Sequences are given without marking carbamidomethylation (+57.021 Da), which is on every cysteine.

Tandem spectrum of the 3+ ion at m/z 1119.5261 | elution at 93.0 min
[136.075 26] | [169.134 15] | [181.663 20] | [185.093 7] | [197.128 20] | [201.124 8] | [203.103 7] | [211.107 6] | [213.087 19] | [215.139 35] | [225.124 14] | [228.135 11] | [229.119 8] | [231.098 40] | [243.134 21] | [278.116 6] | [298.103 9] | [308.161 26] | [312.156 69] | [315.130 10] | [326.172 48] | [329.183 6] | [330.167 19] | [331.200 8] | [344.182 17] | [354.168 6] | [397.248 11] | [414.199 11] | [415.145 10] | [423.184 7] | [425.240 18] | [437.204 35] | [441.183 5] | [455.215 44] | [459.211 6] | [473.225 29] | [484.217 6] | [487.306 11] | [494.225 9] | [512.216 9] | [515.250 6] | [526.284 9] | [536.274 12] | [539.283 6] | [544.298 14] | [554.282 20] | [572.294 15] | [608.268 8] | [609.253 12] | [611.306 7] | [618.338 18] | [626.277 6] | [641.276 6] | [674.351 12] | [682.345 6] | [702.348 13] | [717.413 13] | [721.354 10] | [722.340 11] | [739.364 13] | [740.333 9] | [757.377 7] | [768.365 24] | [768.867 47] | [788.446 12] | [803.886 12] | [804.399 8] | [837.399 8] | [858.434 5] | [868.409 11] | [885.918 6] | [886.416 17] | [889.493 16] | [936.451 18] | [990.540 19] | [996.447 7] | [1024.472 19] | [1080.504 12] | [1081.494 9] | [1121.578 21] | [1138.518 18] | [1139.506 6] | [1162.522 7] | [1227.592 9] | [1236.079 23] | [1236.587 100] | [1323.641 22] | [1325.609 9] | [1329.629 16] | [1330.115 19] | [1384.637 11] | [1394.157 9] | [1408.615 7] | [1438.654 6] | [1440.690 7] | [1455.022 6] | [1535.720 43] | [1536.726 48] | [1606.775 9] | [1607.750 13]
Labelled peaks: 331.20 y3 +PSK, 487.31 y4 +R, 618.34 y5 +M, 717.41 y6 +V, 788.45 y7 +A, 889.49 y8 +T, 990.54 y9 +T, 1121.58 y10 +M, 1236.59 y11 +D, 1323.64 y12 +S, 1438.65 y13 +D, 1535.72 y14 +P, 768.37 y14^2+, 1606.78 y15 +A, 803.89 y15^2+, 1080.50 y20^2+, 1236.08 y23^2+ +PVD, 243.13 b2 +EL, 344.18 b3 +T, 473.23 b4 +E, 572.29 b5 +V, 757.38 b7 +QG, 886.42 b8 +E, 1227.59 y23-NH3^2+, 1384.64 y26-NH3^2+, 225.12 b2-H2O, 326.17 b3-H2O, 455.22 b4-H2O, 554.28 b5-H2O, 682.35 b6-H2O, 739.36 b7-H2O, 740.33 b7-NH3, 868.41 b8-H2O, 215.14 a2, 544.30 a5, 169.13 internal PV-CO, 185.09 internal PS, 197.13 internal PV, 201.12 internal EV-CO, 203.10 internal TT, 211.11 internal EV-H2O, 213.09 internal PD, 228.14 internal VQ, 229.12 internal EV, 231.10 internal TE, 278.12 internal GGY, 312.16 internal PVD, 315.13 internal QGE, 330.17 internal TEV, 414.20 internal EVQG, 415.15 internal PDSD, 425.24 internal PVDI, 539.28 internal PVDIGG, 136.08 imm(Y), 1536.73 y14 M+1
Candidate: ELTEVQGEPVDIGGYYAPDSDMTTAVMRPSK
Match probability: 0.99
Also possible: nothing close
Chemical formula: C144H226N36O52S2; Precursor mass error: -0.7 ppm; Intensity explained: 68%; Bond coverage: 20 of 30; Protein: Isocitrate dehydrogenase [NADP] 2 (icd-2, O53611); Protein positions: 704-734; Stretches of unproven order: E1-L2, Q6-G7, P9-D11, I12-Y16, P29-K31

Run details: Taxon: Mycobacterium tuberculosis H37Rv. Protease for the digest: trypsin. The experiment used Orbitrap Eclipse as its mass spectrometer.